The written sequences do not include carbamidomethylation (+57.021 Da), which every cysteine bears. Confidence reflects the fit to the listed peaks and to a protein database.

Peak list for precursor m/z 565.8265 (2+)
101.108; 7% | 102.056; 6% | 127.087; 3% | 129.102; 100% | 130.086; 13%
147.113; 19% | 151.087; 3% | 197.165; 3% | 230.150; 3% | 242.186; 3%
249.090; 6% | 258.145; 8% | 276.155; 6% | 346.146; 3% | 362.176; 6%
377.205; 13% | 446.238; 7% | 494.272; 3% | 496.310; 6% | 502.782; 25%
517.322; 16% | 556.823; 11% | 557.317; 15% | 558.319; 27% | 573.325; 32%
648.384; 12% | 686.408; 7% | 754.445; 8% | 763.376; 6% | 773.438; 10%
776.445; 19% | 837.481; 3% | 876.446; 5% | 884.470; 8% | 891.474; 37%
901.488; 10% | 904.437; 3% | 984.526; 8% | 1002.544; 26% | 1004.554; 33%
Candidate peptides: {"KTQSLPVTEK": "firm, 99%"}
Calculated monoisotopic mass: 1129.6343 Da
Intensity explained: 63%
From protein: Anillin (ANLN, Q9NQW6)
Order not shown by the fragments: P6-V7
Explained peaks: y1 147.113 | y2 276.155 | y3 377.205 | y5 573.325 | y6 686.408 | y7 773.438 | y8 901.488 | y9 1002.544 | b2 230.150 | b5 558.319 | b7 754.445 | b9 984.526 | y1-18 129.102 | y1-17 130.086 | y2-18 258.145 | y8-17 884.470 | b8-18 837.481 | a1 101.108 | prec-18^2 556.823 | prec-17^2 557.317 | E immonium 102.056

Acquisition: The sample under study is from Homo sapiens. Recorded for this sample: strain: SUP-B15; material: cells; extract: HLA class I bound peptides (immunoprecipitation); method: Q Exactive. These are HCD spectra.